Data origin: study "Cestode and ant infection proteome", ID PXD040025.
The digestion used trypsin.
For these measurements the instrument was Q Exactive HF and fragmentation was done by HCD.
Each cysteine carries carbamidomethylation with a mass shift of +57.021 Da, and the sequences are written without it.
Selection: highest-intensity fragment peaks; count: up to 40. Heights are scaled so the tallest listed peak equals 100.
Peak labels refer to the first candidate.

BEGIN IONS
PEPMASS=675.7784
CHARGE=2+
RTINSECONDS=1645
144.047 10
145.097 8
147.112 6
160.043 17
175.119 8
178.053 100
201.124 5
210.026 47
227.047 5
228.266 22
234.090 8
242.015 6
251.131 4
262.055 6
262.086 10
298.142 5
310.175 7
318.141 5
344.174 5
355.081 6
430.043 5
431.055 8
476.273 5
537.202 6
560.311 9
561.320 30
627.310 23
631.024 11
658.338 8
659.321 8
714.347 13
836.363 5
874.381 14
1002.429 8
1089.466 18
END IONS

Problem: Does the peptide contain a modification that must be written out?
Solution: None.

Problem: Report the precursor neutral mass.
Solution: M = (m/z − 1.00728) × 2 = 1349.542 Da.

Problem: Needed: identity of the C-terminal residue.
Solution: Lysine, symbol K.

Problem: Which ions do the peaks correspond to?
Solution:
m/z 147.11: y1
m/z 310.18: y2
m/z 627.31: y5
m/z 714.35: y6
m/z 874.38: y7
m/z 1002.43: y8
m/z 1089.47: y9
m/z 262.09: b2
m/z 234.09: a2

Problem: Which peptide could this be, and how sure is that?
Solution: TCSQCSPGYYK, near certain

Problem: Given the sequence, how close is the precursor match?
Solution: Computed m/z 675.7763, giving +3.1 ppm error.

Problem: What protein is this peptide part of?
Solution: Laminin subunit alpha (LOC112458083, A0A6J1Q504, Temnothorax curvispinosus), residues 610 to 620; number of other genes with the same peptide: 1.

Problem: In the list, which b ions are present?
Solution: b2.